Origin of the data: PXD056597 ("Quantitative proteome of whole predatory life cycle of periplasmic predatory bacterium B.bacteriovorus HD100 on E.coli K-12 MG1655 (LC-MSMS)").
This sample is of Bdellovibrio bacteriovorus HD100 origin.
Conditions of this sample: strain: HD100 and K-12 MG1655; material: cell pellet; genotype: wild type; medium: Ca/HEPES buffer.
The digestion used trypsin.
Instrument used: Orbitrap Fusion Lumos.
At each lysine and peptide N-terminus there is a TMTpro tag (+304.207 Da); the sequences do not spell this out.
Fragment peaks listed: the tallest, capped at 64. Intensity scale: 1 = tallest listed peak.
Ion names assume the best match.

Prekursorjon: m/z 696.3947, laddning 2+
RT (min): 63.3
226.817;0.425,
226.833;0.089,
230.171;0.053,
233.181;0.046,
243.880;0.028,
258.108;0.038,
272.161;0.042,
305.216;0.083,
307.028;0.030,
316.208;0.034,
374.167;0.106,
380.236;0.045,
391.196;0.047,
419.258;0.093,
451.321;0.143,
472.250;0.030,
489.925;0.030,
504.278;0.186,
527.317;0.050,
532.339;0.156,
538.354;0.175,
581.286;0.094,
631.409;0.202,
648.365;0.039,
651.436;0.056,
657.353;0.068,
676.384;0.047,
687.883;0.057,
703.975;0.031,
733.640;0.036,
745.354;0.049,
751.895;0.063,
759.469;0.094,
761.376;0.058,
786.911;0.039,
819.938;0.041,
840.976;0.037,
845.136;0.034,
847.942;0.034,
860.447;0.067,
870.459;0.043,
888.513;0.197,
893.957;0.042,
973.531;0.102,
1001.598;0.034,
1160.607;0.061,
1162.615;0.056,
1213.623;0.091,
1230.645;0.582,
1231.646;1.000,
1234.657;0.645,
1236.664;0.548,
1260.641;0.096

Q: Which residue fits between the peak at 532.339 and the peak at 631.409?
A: The spacing comes out at 99.070. That corresponds to valine (V), residue mass 99.068.

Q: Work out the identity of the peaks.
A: 305.216 -> cleaved tag | 374.167 -> y3-17 | 391.196 -> y3 | 419.258 -> b1 | 504.278 -> y4 | 532.339 -> b2 | 631.409 -> b3 | 687.883 -> prec-17(2+) | 759.469 -> b4 | 761.376 -> y6 | 860.447 -> y7 | 888.513 -> b5 | 973.531 -> y8 | 1001.598 -> b6

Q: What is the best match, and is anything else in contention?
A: NLVQEISER
Match confidence: confident, 99%

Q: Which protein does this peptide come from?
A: Nitronate monooxygenase (Bd0573, Q6MQA5), residues 195 to 203.

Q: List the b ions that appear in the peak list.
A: b1, b2, b3, b4, b5 and b6.

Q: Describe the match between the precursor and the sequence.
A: Calculation gives m/z 696.3943, hence an error of +0.5 ppm.

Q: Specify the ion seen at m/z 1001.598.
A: mz=1001.598; ion=b6; description=the first 6 residues (NLVQEI), charge 1+